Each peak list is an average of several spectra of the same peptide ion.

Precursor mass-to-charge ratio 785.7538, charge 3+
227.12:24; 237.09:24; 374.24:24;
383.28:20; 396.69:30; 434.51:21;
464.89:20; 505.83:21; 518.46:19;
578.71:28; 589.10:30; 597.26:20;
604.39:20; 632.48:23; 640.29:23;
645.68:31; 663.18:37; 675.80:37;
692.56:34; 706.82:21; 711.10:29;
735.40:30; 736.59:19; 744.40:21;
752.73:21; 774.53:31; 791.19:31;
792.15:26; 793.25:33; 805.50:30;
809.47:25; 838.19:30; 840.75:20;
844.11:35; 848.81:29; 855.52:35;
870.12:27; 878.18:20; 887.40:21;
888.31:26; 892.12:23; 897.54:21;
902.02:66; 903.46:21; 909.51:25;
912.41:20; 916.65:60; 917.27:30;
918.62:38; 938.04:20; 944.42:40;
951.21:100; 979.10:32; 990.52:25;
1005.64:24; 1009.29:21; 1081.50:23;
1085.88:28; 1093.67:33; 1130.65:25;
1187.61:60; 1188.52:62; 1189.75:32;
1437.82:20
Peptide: GQGNVHLVLLHGWGLNAEVWR
Chance of being right: 99%
Modified residues: none | Calculated mass: 2354.2396 Da | Explained intensity: 23% | Bonds covered: 10 of 20 | From protein: Pimeloyl-[acyl-carrier protein] methyl ester esterase (bioH, P13001) | Residues whose order the peaks leave open: G1-Q2, G3-V8, A17-R21
Fragment ions:
227.12:24 [?]; 237.09:24 [?]; 374.24:24 [?];
383.28:20 [?]; 396.69:30 [?]; 434.51:21 [?];
464.89:20 [?]; 505.83:21 [?]; 518.46:19 [?];
578.71:28 [?]; 589.10:30 [?]; 597.26:20 [?];
604.39:20 [b12-H2O++]; 632.48:23 [?]; 640.29:23 [?];
645.68:31 [?]; 663.18:37 [y11++]; 675.80:37 [?];
692.56:34 [?]; 706.82:21 [b13++]; 711.10:29 [?];
735.40:30 [?]; 736.59:19 [?]; 744.40:21 [?];
752.73:21 [?]; 774.53:31 [y6]; 791.19:31 [b15++];
792.15:26 [?]; 793.25:33 [?]; 805.50:30 [b8];
809.47:25 [?]; 838.19:30 [?]; 840.75:20 [?];
844.11:35 [?]; 848.81:29 [b16++]; 855.52:35 [?];
870.12:27 [?]; 878.18:20 [?]; 887.40:21 [y7];
888.31:26 [?]; 892.12:23 [?]; 897.54:21 [?];
902.02:66 [?]; 903.46:21 [?]; 909.51:25 [?];
912.41:20 [?]; 916.65:60 [?]; 917.27:30 [?];
918.62:38 [b9]; 938.04:20 [?]; 944.42:40 [y8];
951.21:100 [?]; 979.10:32 [?]; 990.52:25 [?];
1005.64:24 [?]; 1009.29:21 [?]; 1081.50:23 [?];
1085.88:28 [y19++]; 1093.67:33 [?]; 1130.65:25 [y9];
1187.61:60 [y10]; 1188.52:62 [?]; 1189.75:32 [?];
1437.82:20 [y12]

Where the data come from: Taxon: Escherichia coli. The fragmentation method was HCD. MS2 resolution: low (0.5 m/z tolerance).